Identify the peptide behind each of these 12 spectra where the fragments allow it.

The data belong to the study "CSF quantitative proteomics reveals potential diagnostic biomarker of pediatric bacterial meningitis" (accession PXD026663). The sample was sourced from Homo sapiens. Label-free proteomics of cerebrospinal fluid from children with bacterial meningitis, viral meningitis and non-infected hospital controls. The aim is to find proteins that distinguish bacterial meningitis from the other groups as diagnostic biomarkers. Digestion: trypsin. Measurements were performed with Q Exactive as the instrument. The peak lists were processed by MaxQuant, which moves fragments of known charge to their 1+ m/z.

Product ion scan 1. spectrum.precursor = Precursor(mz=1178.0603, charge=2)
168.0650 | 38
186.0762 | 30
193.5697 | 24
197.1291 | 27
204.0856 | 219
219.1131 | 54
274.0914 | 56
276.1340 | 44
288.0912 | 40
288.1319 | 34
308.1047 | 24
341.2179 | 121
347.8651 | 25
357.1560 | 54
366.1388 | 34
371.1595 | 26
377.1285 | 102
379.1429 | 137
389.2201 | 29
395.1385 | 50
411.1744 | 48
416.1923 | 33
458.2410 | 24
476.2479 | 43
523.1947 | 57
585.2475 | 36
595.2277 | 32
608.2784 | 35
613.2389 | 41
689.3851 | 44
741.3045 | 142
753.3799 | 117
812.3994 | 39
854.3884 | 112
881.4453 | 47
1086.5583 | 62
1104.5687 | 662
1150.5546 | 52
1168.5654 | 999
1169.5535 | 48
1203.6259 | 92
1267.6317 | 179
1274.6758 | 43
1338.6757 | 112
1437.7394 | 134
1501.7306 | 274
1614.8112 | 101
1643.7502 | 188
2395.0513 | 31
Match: AFC(+57.02)SFQIYAVPW(+3.99)QGTM(+15.99)TLSK
Assignment confidence: 0.90
Other contenders: none close
What each peak is: 197.1291 is VP internal; 219.1131 is b2; 276.1340 is FQ internal; 288.1319 is PW(+3.99) internal; 308.1047 is FC(+57.02) internal; 377.1285 is FC(+57.02)S-H2O internal; 379.1429 is b3; 389.2201 is FQI internal; 395.1385 is FC(+57.02)S internal; 416.1923 is PW(+3.99)Q internal; 458.2410 is AVPW(+3.99) internal; 476.2479 is SFQI internal; 523.1947 is C(+57.02)SFQ internal; 585.2475 is a5; 595.2277 is b5-H2O; 613.2389 is b5; 689.3851 is y7-CH4SO; 741.3045 is b6; 753.3799 is y7; 854.3884 is b7; 881.4453 is y8; 1104.5687 is y10-CH4SO; 1150.5546 is y10-H2O; 1168.5654 is y10; 1169.5535 is parent-NH3++; 1267.6317 is y11; 1274.6758 is y12-CH4SO; 1338.6757 is y12; 1437.7394 is y13-CH4SO; 1501.7306 is y13; 1614.8112 is y14

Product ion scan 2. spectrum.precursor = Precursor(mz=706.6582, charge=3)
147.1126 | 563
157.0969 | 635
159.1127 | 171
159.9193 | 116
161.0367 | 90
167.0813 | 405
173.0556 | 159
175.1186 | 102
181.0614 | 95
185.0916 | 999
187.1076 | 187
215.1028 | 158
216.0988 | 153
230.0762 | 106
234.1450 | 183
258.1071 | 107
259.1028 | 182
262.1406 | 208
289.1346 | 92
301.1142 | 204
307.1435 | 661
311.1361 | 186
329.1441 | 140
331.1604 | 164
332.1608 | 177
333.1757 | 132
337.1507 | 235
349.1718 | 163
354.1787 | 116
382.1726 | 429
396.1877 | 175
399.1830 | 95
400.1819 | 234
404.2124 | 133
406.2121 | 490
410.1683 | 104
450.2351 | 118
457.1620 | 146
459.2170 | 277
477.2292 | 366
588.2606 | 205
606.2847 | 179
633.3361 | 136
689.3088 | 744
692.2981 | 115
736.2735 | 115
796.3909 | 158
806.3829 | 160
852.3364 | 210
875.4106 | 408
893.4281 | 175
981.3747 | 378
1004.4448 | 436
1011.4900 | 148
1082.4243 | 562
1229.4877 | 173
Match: unassigned

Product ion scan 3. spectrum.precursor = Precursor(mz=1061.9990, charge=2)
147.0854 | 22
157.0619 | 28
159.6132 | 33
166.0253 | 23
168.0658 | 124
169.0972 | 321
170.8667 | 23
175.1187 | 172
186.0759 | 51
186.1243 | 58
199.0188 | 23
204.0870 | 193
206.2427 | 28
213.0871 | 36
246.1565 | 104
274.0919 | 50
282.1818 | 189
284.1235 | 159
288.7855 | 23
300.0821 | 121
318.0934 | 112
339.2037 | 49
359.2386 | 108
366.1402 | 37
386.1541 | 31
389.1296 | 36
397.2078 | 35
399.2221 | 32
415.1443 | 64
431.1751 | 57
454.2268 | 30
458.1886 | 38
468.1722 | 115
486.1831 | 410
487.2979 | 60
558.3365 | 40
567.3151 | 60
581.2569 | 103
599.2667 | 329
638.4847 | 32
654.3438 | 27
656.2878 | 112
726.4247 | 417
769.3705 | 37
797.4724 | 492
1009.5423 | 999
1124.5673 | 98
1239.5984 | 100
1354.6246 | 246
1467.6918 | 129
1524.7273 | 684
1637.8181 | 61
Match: N(+0.98)SDPALGLDDDPDAPAAQLAR
Assignment confidence: 0.99
Other contenders: none close
What each peak is: 169.0972 is PA internal; 175.1187 is y1; 213.0871 is DP internal; 246.1565 is y2; 282.1818 is PAL internal; 284.1235 is DPA internal; 300.0821 is b3-H2O; 318.0934 is b3; 339.2037 is PALG internal; 359.2386 is y3; 397.2078 is DPAL internal; 399.2221 is LGLD internal; 415.1443 is b4; 458.1886 is a5; 468.1722 is b5-H2O; 486.1831 is b5; 487.2979 is y4; 558.3365 is y5; 567.3151 is PALGLD internal; 581.2569 is b6-H2O; 599.2667 is b6; 656.2878 is b7; 726.4247 is y7; 769.3705 is b8; 1009.5423 is y10; 1124.5673 is y11; 1239.5984 is y12; 1354.6246 is y13; 1467.6918 is y14; 1524.7273 is y15; 1637.8181 is y16

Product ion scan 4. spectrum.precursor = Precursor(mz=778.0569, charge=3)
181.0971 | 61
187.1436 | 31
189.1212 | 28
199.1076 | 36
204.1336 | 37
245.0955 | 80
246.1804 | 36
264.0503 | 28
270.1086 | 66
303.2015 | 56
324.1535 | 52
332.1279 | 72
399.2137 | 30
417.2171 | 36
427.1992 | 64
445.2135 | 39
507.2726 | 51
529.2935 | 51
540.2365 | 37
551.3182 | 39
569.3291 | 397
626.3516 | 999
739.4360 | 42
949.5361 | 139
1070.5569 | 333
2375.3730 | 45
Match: GTEAAGAMFLEAIPM(+15.99)SIPPEVK(+57.02)
Assignment confidence: 0.25
Other contenders: GTEAAGAMFLEAIPM(+15.99)SIPPE(+57.02)VK, 0.10
These differ only in where the modification sits.
What each peak is (first sequence): 204.1336 is y1; 245.0955 is PM(+15.99) internal; 270.1086 is b3-H2O; 303.2015 is y2; 324.1535 is PPE internal; 332.1279 is PM(+15.99)S internal; 445.2135 is IPM(+15.99)S internal; 529.2935 is y4; 540.2365 is b7-H2O; 626.3516 is y5; 739.4360 is y6; 1070.5569 is y9

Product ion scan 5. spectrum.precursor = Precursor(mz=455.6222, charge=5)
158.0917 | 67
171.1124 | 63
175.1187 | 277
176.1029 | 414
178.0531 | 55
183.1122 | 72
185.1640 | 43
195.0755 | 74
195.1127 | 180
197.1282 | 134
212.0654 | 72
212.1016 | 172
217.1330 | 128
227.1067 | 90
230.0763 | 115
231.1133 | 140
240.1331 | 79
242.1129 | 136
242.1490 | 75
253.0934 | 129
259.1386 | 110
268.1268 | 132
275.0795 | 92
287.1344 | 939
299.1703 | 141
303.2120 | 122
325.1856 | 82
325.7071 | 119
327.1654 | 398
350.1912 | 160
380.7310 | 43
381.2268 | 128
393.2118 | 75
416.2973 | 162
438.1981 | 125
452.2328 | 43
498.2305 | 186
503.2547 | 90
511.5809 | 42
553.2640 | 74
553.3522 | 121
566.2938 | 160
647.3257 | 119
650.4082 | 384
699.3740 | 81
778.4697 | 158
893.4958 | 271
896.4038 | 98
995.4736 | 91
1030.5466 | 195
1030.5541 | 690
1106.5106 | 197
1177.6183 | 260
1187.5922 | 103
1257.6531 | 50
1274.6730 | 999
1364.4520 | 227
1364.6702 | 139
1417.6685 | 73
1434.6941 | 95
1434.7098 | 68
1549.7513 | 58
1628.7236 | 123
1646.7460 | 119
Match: (+57.02)-TQPNLDNC(+57.02)PFHDQPHLKR
Assignment confidence: 0.75
Other contenders: none close
What each peak is: 158.0917 is y1-NH3; 175.1187 is y1; 212.1016 is PN internal; 230.0763 is DN internal; 253.0934 is HD internal; 259.1386 is a2; 275.0795 is NC(+57.02) internal; 287.1344 is b2; 303.2120 is y2; 325.1856 is PNL internal; 325.7071 is y5++; 381.2268 is y6-NH3++; 393.2118 is y9+++; 416.2973 is y3; 498.2305 is b4; 553.3522 is y4; 650.4082 is y5; 778.4697 is y6; 893.4958 is y7; 1030.5541 is y8; 1177.6183 is y9; 1257.6531 is y10-NH3; 1274.6730 is y10; 1417.6685 is y11-NH3; 1434.7098 is y11; 1646.7460 is y13-NH3

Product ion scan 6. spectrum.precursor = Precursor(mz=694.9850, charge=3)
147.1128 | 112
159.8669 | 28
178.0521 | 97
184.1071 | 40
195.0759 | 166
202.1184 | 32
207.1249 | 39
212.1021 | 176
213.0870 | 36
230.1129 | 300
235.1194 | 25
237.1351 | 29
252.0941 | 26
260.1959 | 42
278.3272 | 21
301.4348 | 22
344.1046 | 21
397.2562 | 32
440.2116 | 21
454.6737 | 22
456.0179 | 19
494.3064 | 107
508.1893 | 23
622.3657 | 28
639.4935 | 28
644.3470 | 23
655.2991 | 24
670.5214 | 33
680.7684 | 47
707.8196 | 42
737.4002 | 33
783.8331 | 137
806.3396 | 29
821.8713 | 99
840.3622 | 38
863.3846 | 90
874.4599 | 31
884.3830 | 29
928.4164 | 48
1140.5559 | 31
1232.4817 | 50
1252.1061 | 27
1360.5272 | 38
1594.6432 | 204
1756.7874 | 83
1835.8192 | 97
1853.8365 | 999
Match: no confident match

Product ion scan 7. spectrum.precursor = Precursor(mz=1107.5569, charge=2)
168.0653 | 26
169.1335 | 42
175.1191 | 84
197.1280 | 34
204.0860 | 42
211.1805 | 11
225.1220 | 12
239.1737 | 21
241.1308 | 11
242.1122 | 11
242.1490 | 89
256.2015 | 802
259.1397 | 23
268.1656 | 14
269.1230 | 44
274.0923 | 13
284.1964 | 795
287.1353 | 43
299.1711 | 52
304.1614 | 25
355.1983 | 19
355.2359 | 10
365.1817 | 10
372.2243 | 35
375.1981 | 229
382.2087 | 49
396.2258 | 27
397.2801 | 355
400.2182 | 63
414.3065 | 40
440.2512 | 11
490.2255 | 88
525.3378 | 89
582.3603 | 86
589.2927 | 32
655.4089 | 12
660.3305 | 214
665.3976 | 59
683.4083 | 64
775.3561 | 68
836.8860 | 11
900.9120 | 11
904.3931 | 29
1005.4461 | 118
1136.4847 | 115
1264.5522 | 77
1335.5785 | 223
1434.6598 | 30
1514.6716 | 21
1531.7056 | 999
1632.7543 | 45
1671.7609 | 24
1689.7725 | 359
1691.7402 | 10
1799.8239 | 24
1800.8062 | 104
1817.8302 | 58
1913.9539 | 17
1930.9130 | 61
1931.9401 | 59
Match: (+57.02)-ILLQGTPVAQMTEDAVDAER
Assignment confidence: 0.75
Other contenders: none close
What each peak is: 169.1335 is PV-CO internal; 175.1191 is y1; 197.1280 is PV internal; 242.1490 is LQ internal; 256.2015 is a2; 268.1656 is PVA internal; 284.1964 is b2; 287.1353 is y2-NH3; 299.1711 is LQG internal; 304.1614 is y2; 355.1983 is GTPV internal; 355.2359 is LLQ internal; 375.1981 is y3; 396.2258 is PVAQ internal; 397.2801 is b3; 400.2182 is LQGT internal; 490.2255 is y4; 525.3378 is b4; 582.3603 is b5; 589.2927 is y5; 655.4089 is a6; 660.3305 is y6; 665.3976 is b6-H2O; 683.4083 is b6; 775.3561 is y7; 900.9120 is y17-NH3++; 904.3931 is y8; 1005.4461 is y9; 1136.4847 is y10; 1264.5522 is y11; 1335.5785 is y12; 1434.6598 is y13; 1514.6716 is y14-NH3; 1531.7056 is y14; 1632.7543 is y15; 1671.7609 is y16-H2O; 1689.7725 is y16; 1799.8239 is y17-H2O; 1800.8062 is y17-NH3; 1817.8302 is y17; 1930.9130 is y18

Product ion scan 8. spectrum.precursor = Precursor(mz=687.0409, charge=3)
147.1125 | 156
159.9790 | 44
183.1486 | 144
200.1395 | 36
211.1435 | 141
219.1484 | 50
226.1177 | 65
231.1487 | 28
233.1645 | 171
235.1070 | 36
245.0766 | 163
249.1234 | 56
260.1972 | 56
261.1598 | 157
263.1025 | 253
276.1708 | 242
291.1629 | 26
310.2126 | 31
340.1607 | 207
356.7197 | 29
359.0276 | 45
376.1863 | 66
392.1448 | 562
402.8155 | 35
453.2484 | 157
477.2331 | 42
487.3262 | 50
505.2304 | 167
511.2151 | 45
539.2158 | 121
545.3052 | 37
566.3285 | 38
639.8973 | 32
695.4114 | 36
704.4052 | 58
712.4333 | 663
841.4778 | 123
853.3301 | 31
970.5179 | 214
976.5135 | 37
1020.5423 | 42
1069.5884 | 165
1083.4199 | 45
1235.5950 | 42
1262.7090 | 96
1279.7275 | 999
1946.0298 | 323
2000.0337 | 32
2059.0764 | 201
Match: unidentified

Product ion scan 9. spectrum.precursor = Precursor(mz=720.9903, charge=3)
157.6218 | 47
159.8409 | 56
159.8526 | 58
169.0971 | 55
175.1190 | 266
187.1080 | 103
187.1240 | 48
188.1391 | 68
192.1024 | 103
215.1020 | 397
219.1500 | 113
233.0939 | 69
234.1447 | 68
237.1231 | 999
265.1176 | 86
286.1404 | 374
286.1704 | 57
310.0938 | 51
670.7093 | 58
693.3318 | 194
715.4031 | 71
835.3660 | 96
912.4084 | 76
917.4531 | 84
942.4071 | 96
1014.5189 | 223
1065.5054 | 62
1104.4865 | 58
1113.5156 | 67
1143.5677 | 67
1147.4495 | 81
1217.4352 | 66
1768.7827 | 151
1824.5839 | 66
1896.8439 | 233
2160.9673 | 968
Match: TYQVC(+57.02)NVMEPSQNNWLR and a sodium ion in place of a proton (+21.982 Da), position not fixed by the fragments
Assignment confidence: 0.40
Other contenders: none close
What each peak is: 175.1190 is y1; 237.1231 is a2; 265.1176 is b2; 835.3660 is y13++; 917.4531 is y7; 1014.5189 is y8; 1147.4495 is b9; 1768.7827 is y14; 1896.8439 is y15

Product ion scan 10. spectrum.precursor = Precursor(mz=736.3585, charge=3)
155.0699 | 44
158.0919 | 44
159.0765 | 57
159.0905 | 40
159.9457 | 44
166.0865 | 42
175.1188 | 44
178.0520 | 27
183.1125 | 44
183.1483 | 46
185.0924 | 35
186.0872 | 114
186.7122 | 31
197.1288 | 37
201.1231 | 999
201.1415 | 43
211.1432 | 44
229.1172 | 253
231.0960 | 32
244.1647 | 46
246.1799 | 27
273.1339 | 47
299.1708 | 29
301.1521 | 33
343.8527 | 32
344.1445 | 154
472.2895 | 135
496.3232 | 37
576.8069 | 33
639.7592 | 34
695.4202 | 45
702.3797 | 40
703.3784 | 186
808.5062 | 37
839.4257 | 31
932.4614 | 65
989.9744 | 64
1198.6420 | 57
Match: DLDADGN(+0.98)GHLSSSELAQHVLK
Assignment confidence: 0.80
Other contenders: none close
What each peak is: 201.1231 is a2; 229.1172 is b2; 344.1445 is b3; 496.3232 is y4; 695.4202 is y6; 808.5062 is y7; 839.4257 is y16++; 932.4614 is y18++; 989.9744 is y19++; 1198.6420 is y11

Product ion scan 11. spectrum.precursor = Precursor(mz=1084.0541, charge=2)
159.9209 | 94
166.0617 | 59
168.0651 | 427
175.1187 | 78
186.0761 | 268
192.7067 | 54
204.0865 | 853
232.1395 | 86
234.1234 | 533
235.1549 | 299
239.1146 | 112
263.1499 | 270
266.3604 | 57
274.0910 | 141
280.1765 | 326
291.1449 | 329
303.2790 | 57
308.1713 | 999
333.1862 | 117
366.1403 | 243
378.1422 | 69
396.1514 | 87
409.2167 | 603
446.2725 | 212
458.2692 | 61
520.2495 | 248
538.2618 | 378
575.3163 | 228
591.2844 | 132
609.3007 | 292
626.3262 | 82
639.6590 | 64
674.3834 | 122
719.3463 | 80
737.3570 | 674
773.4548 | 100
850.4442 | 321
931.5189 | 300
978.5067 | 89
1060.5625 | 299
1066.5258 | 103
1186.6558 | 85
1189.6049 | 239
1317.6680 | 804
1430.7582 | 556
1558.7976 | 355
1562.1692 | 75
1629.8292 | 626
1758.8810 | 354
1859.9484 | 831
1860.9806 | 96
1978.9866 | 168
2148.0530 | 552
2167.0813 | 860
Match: (+57.02)-LHTEAQIQEEGTVVELTGR
Assignment confidence: 0.75
Other contenders: none close
What each peak is: 175.1187 is y1; 232.1395 is y2; 239.1146 is HT internal; 280.1765 is a2; 308.1713 is b2; 333.1862 is y3; 409.2167 is b3; 446.2725 is y4; 520.2495 is b4-H2O; 538.2618 is b4; 575.3163 is y5; 591.2844 is b5-H2O; 609.3007 is b5; 674.3834 is y6; 719.3463 is b6-H2O; 737.3570 is b6; 773.4548 is y7; 850.4442 is b7; 931.5189 is y9; 978.5067 is b8; 1060.5625 is y10; 1189.6049 is y11; 1317.6680 is y12; 1430.7582 is y13; 1558.7976 is y14; 1629.8292 is y15; 1758.8810 is y16; 1859.9484 is y17; 1978.9866 is y18-H2O

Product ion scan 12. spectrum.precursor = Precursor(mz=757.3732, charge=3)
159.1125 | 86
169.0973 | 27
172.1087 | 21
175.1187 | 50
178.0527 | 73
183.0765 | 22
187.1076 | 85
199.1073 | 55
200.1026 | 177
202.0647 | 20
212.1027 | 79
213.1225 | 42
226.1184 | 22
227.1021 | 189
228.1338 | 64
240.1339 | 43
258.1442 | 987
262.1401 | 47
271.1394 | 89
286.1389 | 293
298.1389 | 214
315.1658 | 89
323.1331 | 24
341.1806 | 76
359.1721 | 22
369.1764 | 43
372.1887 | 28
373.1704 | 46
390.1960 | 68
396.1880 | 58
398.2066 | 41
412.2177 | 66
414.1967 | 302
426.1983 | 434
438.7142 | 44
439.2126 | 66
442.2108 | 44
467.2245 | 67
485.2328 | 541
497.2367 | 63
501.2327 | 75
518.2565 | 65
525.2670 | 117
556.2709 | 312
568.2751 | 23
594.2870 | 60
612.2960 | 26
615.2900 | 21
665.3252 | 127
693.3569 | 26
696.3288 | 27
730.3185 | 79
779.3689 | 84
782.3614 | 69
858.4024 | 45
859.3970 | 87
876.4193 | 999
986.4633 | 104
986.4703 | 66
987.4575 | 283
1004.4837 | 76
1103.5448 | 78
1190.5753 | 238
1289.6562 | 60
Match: GDLQAAPEAQVSVQPNFQQDK
Assignment confidence: 0.99
Other contenders: none close
Cleavage: one end was not made by the enzyme
What each peak is: 159.1125 is VS-CO internal; 169.0973 is AP internal; 172.1087 is QA-CO internal; 187.1076 is VS internal; 199.1073 is PE-CO internal; 200.1026 is QA internal; 212.1027 is PN internal; 226.1184 is QP internal; 227.1021 is PE internal; 228.1338 is QV internal; 240.1339 is AAP internal; 258.1442 is a3; 262.1401 is y2; 271.1394 is QAA internal; 286.1389 is b3; 298.1389 is APE internal; 315.1658 is QVS internal; 359.1721 is PNF internal; 369.1764 is AAPE internal; 372.1887 is y3-H2O; 373.1704 is y3-NH3; 390.1960 is y3; 396.1880 is b4-H2O; 412.2177 is SVQP internal; 414.1967 is b4; 426.1983 is PEAQ internal; 438.7142 is y7++; 467.2245 is b5-H2O; 485.2328 is b5; 501.2327 is y4-NH3; 518.2565 is y4; 525.2670 is PEAQV internal; 556.2709 is b6; 612.2960 is PEAQVS internal; 615.2900 is PNFQQ internal; 665.3252 is y5; 730.3185 is PNFQQD internal; 779.3689 is y6; 782.3614 is b8; 858.4024 is y7-H2O; 859.3970 is y7-NH3; 876.4193 is y7; 986.4703 is y8-H2O; 987.4575 is y8-NH3; 1004.4837 is y8; 1103.5448 is y9; 1190.5753 is y10; 1289.6562 is y11